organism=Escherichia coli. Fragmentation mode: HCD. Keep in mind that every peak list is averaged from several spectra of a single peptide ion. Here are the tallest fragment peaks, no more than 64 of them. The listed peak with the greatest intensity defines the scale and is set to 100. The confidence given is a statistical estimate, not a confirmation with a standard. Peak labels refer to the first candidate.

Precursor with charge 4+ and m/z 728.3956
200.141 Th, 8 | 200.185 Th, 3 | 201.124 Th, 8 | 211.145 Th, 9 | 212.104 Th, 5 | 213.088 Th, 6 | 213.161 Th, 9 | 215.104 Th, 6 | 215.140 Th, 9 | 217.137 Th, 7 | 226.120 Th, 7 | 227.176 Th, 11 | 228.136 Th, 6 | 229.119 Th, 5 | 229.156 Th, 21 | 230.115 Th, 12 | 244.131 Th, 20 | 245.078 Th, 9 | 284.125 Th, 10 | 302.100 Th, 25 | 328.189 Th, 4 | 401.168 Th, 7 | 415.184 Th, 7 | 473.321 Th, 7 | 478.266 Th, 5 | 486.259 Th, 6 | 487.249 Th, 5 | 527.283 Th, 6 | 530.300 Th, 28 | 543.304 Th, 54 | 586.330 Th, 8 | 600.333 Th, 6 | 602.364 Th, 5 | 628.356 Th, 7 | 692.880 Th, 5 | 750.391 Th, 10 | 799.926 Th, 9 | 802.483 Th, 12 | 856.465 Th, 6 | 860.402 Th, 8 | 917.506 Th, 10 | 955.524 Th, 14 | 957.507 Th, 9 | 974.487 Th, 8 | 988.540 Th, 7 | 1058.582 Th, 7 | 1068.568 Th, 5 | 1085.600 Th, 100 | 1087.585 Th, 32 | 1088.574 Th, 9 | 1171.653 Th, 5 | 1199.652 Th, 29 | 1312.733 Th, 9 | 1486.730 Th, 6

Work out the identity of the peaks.
473.321 -> y4, 602.364 -> y5, 802.483 -> y7, 917.506 -> y8, 988.540 -> y9, 1085.600 -> y10, 543.304 -> y10(2+), 628.356 -> y12(2+), 692.880 -> y13(2+), 750.391 -> y14(2+), 799.926 -> y15(2+), 856.465 -> y16(2+), 227.176 -> b2, 955.524 -> b8, 478.266 -> b8(2+), 1199.652 -> b10, 600.333 -> b10(2+), 1312.733 -> b11, 200.141 -> y3-17(2+), 486.259 -> y9-17(2+), 1171.653 -> a10, 201.124 -> internal-SL, 211.145 -> internal-IP, 212.104 -> internal-TQ-18, 213.161 -> internal-IV, 215.104 -> internal-VD, 229.119 -> internal-ID, 230.115 -> internal-TQ, 245.078 -> internal-DE, 284.125 -> internal-PAD, 302.100 -> internal-DEG, 328.189 -> internal-IVD, 401.168 -> internal-VDEG, 415.184 -> internal-DEGI

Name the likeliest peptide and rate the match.
IIDTQRIDMIIVDEGIPADSLEGLRK (prob. 99%)

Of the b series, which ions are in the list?
b2, b8, b10 and b11.

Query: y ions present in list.
y4, y5, y7, y8, y9, y10, y12, y13, y14, y15 and y16.

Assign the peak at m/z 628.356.
The annotation at m/z 628.356 is y12(2+), which stands for the last 12 residues (GIPADSLEGLRK), charge 2+.